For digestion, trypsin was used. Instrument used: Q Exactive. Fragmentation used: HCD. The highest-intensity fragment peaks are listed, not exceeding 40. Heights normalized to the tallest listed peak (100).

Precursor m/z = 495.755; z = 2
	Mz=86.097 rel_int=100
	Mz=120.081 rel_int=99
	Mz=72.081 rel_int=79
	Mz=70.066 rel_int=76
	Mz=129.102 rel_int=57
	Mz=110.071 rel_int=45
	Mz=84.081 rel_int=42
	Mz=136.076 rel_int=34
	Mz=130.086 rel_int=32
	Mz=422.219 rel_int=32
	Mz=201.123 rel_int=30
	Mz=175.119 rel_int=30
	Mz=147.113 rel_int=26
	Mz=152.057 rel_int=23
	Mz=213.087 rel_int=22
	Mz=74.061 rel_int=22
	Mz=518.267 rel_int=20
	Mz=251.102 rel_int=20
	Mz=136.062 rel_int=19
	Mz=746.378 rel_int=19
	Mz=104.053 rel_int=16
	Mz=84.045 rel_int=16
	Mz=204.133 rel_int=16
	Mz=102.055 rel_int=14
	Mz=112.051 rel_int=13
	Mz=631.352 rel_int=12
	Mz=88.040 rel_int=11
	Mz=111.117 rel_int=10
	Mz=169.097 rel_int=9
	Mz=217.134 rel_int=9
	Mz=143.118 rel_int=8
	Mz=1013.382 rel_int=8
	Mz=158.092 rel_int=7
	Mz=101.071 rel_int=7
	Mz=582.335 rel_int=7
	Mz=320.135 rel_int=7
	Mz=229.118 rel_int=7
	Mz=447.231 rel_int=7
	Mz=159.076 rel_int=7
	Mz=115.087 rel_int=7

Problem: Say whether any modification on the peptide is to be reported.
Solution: None.

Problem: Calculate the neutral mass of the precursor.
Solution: Computed: 989.495 Da. Method: (m/z − 1.00728) × 2.

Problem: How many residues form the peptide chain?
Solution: Length: 9 residues.

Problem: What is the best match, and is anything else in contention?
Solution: FPDIANASR
Posterior probability: 0.99

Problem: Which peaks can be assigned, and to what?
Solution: y1 at 175.119; y4 at 447.231; y5 at 518.267; y6 at 631.352; y7 at 746.378; y8^2 at 422.219; y1-NH3 at 158.092; a2 at 217.134; internal-AS at 159.076; internal-DI-CO at 201.123; internal-PD at 213.087; internal-DI at 229.118; Imm-P at 70.066; Imm-L/I at 86.097; Imm-D at 88.040; Imm-F at 120.081

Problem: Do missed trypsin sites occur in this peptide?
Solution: The peptide contains none.

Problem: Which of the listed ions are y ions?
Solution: y1, y4, y5, y6, y7 and y8.

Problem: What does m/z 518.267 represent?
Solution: You are looking at y5 at m/z 518.267, which corresponds to the last 5 residues (ANASR), charge 1+.